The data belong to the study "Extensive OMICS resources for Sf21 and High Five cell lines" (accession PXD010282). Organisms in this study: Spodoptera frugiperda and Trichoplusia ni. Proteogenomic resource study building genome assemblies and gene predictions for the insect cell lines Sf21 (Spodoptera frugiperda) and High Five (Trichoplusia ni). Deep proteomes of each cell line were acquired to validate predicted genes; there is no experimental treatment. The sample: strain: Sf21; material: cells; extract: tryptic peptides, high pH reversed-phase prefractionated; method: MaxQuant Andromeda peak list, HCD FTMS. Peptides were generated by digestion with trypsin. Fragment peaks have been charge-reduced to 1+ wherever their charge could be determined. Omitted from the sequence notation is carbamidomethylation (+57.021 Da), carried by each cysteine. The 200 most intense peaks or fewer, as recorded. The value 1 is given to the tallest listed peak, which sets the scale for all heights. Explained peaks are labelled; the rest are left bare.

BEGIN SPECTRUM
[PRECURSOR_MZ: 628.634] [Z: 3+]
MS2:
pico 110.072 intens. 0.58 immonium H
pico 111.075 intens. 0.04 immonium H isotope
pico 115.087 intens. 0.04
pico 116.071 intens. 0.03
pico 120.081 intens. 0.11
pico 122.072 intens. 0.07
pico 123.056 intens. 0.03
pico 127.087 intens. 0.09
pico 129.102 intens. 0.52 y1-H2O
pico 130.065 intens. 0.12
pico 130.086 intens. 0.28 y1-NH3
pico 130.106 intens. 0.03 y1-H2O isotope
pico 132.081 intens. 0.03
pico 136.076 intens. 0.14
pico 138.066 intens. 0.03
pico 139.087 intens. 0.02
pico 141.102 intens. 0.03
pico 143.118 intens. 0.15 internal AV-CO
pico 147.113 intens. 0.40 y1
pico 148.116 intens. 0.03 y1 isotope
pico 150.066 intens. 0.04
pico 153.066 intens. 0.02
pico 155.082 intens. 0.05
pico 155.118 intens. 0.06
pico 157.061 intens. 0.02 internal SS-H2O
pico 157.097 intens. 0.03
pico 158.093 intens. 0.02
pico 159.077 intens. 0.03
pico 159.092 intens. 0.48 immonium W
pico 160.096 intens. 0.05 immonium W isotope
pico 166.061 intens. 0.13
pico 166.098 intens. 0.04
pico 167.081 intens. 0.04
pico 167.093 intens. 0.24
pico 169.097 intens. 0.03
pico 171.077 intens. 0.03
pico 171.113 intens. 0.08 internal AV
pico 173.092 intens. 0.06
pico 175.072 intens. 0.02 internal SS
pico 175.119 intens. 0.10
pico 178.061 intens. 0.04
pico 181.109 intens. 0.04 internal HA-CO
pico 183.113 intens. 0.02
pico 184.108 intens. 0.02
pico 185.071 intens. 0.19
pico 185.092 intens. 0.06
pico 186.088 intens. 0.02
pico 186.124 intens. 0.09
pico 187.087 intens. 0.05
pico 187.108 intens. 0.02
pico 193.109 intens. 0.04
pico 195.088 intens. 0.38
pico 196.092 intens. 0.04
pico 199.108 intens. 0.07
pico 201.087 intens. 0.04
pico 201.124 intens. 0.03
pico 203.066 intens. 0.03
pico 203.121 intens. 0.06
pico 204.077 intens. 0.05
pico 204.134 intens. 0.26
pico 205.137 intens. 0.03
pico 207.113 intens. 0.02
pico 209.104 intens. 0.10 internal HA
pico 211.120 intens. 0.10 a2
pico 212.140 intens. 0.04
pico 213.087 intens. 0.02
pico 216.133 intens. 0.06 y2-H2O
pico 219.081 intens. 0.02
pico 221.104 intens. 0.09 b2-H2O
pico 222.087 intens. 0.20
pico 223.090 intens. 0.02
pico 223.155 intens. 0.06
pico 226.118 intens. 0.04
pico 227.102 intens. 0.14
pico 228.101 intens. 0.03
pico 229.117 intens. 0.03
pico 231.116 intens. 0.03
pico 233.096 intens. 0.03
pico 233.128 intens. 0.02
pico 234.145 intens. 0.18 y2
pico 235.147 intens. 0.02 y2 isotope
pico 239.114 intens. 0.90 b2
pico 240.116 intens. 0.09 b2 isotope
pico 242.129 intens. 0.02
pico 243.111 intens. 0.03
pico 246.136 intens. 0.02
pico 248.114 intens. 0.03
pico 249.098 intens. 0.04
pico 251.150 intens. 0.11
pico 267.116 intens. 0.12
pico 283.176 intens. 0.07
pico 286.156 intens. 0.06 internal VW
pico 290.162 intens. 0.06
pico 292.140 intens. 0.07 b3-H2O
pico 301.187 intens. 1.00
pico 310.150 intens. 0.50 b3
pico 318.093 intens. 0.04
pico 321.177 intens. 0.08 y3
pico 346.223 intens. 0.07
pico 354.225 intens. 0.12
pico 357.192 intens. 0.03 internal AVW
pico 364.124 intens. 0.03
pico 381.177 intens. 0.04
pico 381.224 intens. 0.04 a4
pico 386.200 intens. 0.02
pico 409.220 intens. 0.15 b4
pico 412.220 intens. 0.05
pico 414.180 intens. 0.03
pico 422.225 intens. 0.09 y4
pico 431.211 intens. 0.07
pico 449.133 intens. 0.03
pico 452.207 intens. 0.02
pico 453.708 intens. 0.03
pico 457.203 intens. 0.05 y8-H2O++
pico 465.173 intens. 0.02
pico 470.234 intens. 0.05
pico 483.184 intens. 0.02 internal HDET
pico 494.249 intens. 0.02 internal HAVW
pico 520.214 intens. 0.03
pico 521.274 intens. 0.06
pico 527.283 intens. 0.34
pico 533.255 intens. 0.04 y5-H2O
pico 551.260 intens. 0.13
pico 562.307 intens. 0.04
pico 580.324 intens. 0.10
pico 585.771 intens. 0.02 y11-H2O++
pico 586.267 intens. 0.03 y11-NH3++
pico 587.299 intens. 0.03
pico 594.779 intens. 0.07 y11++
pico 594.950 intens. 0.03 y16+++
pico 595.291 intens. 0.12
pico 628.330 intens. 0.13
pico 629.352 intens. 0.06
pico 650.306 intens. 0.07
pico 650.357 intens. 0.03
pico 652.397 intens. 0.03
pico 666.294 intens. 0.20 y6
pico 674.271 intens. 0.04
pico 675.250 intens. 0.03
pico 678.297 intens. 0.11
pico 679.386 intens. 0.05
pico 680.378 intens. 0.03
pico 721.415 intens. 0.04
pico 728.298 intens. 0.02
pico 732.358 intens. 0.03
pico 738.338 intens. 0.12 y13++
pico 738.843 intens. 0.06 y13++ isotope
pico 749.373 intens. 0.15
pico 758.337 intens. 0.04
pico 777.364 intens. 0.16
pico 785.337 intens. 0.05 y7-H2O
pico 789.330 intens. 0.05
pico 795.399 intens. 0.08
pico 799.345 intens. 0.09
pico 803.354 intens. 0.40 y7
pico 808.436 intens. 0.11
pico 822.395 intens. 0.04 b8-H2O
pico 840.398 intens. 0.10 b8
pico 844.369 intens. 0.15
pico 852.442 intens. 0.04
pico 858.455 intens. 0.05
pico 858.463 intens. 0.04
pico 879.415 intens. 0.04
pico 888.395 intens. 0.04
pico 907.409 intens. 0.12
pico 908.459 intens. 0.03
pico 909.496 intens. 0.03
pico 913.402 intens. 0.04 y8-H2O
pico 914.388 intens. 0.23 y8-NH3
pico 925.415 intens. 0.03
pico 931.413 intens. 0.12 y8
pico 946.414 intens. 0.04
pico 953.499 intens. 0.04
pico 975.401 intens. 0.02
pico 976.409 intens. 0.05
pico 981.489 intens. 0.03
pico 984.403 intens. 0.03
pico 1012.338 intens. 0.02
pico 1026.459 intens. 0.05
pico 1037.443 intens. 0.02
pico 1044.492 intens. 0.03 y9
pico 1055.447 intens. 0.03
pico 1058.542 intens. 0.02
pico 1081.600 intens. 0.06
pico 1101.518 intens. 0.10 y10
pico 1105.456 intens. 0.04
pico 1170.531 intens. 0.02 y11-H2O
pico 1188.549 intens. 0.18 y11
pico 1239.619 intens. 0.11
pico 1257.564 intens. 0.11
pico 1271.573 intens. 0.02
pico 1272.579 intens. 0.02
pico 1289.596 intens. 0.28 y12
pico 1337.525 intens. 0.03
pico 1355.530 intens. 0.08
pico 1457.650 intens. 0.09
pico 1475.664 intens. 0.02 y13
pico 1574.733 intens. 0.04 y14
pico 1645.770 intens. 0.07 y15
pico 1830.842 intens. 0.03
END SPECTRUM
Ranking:
* THAVWTSGIQHDETSSK	0.99
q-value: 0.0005
Protein match: Protein furry isoform X1 (LOC118261721, A0A9R0EGU3)
Protein's organism: Spodoptera frugiperda